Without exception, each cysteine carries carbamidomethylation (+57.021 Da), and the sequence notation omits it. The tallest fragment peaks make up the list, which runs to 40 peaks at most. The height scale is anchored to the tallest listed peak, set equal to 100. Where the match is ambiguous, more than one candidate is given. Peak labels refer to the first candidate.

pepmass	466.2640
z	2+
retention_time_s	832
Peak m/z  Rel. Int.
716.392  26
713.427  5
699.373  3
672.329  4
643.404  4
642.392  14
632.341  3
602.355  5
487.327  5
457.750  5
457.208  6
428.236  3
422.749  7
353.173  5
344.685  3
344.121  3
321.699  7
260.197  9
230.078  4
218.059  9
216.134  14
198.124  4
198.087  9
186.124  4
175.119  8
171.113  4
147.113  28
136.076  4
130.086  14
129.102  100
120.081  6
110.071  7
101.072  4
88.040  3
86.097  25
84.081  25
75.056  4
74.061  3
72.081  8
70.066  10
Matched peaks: 147.11 y1 +K, 260.20 y2 +L, 487.33 y4 +NL, 602.36 y5 +D, 716.39 y6 +N, 422.75 y7(2+) +K, 216.13 b2 +SK, 672.33 b6, 129.10 y1-H2O, 130.09 y1-NH3, 699.37 y6-NH3, 198.12 b2-H2O, 457.75 precursor-NH3(2+), 344.12 int NDN, 84.08 Imm-K-NH3, 86.10 Imm-L/I, 88.04 Imm-D
Best match: SKNDNLLK - confident
Modifications: none | Formula: C39H70N12O14 | Matched intensity: 68% | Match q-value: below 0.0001

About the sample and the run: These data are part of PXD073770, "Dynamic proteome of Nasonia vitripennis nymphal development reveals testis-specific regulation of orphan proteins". Source organism: Nasonia vitripennis. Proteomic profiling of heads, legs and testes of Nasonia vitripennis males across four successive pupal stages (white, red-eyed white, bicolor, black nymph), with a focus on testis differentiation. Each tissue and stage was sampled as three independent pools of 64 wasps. Peptides were generated by digestion with trypsin. The spectra were recorded on Q Exactive HF.